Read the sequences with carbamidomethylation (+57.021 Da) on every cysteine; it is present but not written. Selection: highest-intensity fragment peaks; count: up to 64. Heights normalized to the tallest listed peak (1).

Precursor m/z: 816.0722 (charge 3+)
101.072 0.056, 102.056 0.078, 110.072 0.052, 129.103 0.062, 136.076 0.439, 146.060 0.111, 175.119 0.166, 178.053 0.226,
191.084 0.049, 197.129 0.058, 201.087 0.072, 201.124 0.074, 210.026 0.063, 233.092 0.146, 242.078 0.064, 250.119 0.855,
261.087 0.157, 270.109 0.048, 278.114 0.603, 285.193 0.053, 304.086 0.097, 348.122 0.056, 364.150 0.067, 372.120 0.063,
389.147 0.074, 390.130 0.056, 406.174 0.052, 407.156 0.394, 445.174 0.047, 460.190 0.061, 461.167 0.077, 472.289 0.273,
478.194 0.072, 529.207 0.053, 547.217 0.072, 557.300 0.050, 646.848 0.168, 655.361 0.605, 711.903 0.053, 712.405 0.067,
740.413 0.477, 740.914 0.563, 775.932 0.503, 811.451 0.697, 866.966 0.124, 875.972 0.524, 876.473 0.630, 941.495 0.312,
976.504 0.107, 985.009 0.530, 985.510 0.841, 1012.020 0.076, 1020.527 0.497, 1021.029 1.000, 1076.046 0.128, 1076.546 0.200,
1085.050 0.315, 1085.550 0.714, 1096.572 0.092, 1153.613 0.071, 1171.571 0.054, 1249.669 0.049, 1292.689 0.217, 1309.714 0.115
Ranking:
* NYQ(+0.98)ASMEAAGIPVSFGGHRPLSR, 0.99
Formula: C106H164N32O33S
Precursor mass error: +3.6 ppm
Share of listed intensity explained: 90%
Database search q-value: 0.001
Peak labels:
101.072 0.056 "?", 102.056 0.078 "E immonium", 110.072 0.052 "H immonium", 129.103 0.062 "?", 136.076 0.439 "Y immonium", 146.060 0.111 "?", 175.119 0.166 "y1", 178.053 0.226 "?",
191.084 0.049 "?", 197.129 0.058 "int. PV", 201.087 0.072 "int. Q(+0.98)A", 201.124 0.074 "int. LS", 210.026 0.063 "?", 233.092 0.146 "?", 242.078 0.064 "?", 250.119 0.855 "a2",
261.087 0.157 "b2-NH3", 270.109 0.048 "?", 278.114 0.603 "b2", 285.193 0.053 "?", 304.086 0.097 "?", 348.122 0.056 "int. SME", 364.150 0.067 "int. YQ(+0.98)A", 372.120 0.063 "?",
389.147 0.074 "b3-H2O", 390.130 0.056 "b3-NH3", 406.174 0.052 "?", 407.156 0.394 "b3", 445.174 0.047 "?", 460.190 0.061 "?", 461.167 0.077 "b4-NH3", 472.289 0.273 "y4",
478.194 0.072 "b4", 529.207 0.053 "?", 547.217 0.072 "b5-H2O", 557.300 0.050 "y10^2+", 646.848 0.168 "y12-NH3^2+", 655.361 0.605 "y12^2+", 711.903 0.053 "y13^2+", 712.405 0.067 "y13^2+ 13C",
740.413 0.477 "y14^2+", 740.914 0.563 "y14^2+ 13C", 775.932 0.503 "y15^2+", 811.451 0.697 "y16^2+", 866.966 0.124 "y17-H2O^2+", 875.972 0.524 "y17^2+", 876.473 0.630 "y17^2+ 13C", 941.495 0.312 "y18^2+",
976.504 0.107 "y19-NH3^2+", 985.009 0.530 "y19^2+", 985.510 0.841 "y19^2+ 13C", 1012.020 0.076 "y20-NH3^2+", 1020.527 0.497 "y20^2+", 1021.029 1.000 "y20^2+ 13C", 1076.046 0.128 "y21-H2O^2+", 1076.546 0.200 "y21-H2O^2+ 13C",
1085.050 0.315 "y21^2+", 1085.550 0.714 "y21^2+ 13C", 1096.572 0.092 "y10-NH3", 1153.613 0.071 "?", 1171.571 0.054 "?", 1249.669 0.049 "?", 1292.689 0.217 "y12-NH3", 1309.714 0.115 "y12"

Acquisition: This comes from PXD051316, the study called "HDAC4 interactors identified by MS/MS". The origin of the sample is Homo sapiens. Sample details: strain: SK-LMS-1; material: cell lysate; genotype: HDAC4-GFP expression; treatment: HDAC4-GFP pull-down (GFP-Trap beads); extract: immunoprecipitate, in-gel trypsin digest; method: nano LC-MS/MS, Top20 data-dependent acquisition. enzyme=trypsin. Precursor fragmentation: HCD.